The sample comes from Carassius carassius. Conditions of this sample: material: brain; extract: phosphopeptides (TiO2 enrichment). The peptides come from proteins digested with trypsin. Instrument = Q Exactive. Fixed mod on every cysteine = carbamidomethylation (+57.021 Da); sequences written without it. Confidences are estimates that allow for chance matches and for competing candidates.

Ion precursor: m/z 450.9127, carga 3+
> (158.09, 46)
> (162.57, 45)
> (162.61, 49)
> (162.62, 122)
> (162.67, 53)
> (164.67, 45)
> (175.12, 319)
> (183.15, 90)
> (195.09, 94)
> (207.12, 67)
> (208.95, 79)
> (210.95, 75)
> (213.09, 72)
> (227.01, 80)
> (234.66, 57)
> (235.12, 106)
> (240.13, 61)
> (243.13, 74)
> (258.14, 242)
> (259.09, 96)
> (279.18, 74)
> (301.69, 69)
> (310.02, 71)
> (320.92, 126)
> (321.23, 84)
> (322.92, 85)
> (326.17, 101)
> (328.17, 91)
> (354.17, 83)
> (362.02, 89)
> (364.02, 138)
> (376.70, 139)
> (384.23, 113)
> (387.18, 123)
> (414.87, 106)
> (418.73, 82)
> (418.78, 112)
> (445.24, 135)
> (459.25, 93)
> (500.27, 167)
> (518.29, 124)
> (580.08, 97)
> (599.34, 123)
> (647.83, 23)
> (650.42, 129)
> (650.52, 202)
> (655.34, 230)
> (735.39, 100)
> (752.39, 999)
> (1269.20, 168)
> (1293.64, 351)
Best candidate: KEEIVPHLEEK, 99%
Modified residues: none
Chemical formula: C60H99N15O20
Monoisotopic mass: 1349.7191 Da
Mass error: -2.1 ppm
Cleavages seen: 6 of 10
Observed mass: 1349.716 Da
Fragment ions:
- 240.13: b(2)-H2O
- 258.14: b(2)
- 328.17: y(5)^2
- 376.70: y(6)^2
- 387.18: b(3)
- 445.24: p-NH3^3
- 500.27: b(4)
- 518.29: y(4)
- 599.34: b(5)
- 655.34: y(5)
- 752.39: y(6)